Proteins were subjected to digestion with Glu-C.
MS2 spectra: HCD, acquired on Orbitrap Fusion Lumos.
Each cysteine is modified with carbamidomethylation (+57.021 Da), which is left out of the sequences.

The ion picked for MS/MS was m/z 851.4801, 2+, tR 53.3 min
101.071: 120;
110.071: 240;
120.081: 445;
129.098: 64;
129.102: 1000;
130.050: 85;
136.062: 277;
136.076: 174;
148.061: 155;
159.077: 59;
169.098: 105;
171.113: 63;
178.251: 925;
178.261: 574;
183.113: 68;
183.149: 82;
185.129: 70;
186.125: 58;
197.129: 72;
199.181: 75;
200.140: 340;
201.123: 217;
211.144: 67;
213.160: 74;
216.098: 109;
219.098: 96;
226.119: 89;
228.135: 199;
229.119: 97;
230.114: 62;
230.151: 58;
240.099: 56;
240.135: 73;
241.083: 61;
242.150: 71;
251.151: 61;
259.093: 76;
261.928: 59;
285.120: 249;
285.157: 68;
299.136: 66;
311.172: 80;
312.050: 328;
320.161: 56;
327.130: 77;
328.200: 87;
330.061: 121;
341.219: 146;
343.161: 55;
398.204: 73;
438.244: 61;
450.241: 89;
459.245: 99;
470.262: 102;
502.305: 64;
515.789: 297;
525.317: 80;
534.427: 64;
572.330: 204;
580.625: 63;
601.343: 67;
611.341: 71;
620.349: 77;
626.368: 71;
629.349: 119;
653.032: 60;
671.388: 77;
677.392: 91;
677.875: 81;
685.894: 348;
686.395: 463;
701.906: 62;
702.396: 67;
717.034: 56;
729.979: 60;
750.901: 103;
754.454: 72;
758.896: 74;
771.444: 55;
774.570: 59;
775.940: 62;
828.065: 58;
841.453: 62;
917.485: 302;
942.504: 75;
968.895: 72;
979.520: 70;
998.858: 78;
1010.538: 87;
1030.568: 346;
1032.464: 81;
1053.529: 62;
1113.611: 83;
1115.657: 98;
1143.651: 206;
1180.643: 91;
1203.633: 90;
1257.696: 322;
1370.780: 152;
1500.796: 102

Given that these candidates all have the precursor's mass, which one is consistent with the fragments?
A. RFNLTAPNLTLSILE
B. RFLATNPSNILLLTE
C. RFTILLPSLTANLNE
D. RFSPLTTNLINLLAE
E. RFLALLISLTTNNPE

D
Counting the matched b and y ions gives 1 for A, 2 for B, 1 for C, 14 for D and 1 for E.

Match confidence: confident
Marked peaks:
686.395 b12++ isotope
120.081 immonium F
685.894 b12++
1030.568 b9
1257.696 b11
917.485 b8
515.789 b9++
1143.651 b10
572.330 b10++
148.061 y1
1370.780 b12
341.219 internal NLI
629.349 b11++
459.245 b8++
1115.657 a10
219.098 y2
450.241 b8-H2O++
130.050 y1-H2O
620.349 b11-H2O++
702.396 b6
601.343 b5